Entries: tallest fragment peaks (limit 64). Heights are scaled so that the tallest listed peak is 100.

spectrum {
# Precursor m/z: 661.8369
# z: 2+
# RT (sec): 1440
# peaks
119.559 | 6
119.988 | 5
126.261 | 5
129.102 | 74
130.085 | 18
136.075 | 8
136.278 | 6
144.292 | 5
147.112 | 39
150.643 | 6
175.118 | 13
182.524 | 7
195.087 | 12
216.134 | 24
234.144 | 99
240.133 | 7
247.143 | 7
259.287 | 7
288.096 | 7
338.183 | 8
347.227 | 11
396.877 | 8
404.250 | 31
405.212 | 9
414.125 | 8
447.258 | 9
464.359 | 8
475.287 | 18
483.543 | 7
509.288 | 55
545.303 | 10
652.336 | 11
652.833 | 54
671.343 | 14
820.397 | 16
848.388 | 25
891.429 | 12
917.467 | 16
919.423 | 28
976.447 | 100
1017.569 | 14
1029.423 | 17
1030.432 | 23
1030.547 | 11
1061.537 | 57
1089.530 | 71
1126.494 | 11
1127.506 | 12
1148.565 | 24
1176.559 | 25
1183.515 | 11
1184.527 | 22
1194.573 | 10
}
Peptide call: SW(+31.99)RETGVAGLSK 85%
Precursor mass error: -2.6 ppm
Explained intensity: 72%
Bond coverage: 6 of 11
From protein: Aminopeptidase N (Fjoh_1551, A5FJN6)
Protein positions: 489-500
Order taken from the database: S1-W2, R3-V7
Fragment annotation: y1-H2O = 129.102, y1-NH3 = 130.085, y1 = 147.112, y2-H2O = 216.134, y2 = 234.144, b2-H2O = 288.096, y3 = 347.227, y4 = 404.250, y5 = 475.287, y10^2 = 509.288, p-H2O^2 = 652.833, a7 = 820.397, b7 = 848.388, a8 = 891.429, b8 = 919.423, b9 = 976.447, y10 = 1017.569, a10 = 1061.537, b10 = 1089.530, a11 = 1148.565, b11 = 1176.559

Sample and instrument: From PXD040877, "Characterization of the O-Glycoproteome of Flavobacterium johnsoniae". Taxon: Flavobacterium johnsoniae UW101. Sample conditions: strain: UW101; extract: SDS-PAGE gel bands, trypsin digest. Protein cleavage by trypsin. What were the spectra measured on? Orbitrap Fusion Lumos.